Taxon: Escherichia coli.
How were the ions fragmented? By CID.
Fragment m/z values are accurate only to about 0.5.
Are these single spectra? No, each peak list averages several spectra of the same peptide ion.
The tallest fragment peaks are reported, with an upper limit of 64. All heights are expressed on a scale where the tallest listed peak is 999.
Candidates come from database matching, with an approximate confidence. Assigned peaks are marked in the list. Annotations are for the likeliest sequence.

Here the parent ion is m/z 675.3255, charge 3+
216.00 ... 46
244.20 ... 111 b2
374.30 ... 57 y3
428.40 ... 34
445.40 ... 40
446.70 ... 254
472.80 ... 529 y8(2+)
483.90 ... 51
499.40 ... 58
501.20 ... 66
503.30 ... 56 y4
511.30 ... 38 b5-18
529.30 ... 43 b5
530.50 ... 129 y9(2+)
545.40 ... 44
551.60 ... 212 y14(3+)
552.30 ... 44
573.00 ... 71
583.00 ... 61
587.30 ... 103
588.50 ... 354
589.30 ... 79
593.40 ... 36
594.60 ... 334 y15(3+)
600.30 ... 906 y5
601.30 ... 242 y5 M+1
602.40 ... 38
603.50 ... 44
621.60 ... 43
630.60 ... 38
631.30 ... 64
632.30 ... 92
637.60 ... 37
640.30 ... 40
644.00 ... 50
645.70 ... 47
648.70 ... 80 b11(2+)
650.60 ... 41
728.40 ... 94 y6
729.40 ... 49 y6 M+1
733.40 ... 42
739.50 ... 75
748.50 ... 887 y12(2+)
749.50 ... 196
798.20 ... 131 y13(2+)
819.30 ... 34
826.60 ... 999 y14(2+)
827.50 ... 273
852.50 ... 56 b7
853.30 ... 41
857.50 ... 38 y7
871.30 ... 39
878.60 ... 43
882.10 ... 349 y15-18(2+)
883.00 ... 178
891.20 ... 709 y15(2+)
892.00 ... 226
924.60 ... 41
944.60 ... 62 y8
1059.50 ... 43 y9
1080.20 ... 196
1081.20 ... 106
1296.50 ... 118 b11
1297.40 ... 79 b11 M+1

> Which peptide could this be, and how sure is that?
GWEGVHWLDSEKPEQAR
How sure: 0.99
Other contenders: none

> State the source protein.
tRNA dimethylallyltransferase (miaA, P16384), residues 288 to 304.

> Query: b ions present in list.
b2, b5, b7 and b11.

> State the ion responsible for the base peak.
m/z 826.60, ion y14(2+), the last 14 residues (GVHWLDSEKPEQAR), charge 2+.

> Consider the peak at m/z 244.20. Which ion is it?
The annotation at m/z 244.20 is b2, which stands for the first 2 residues (GW), charge 1+.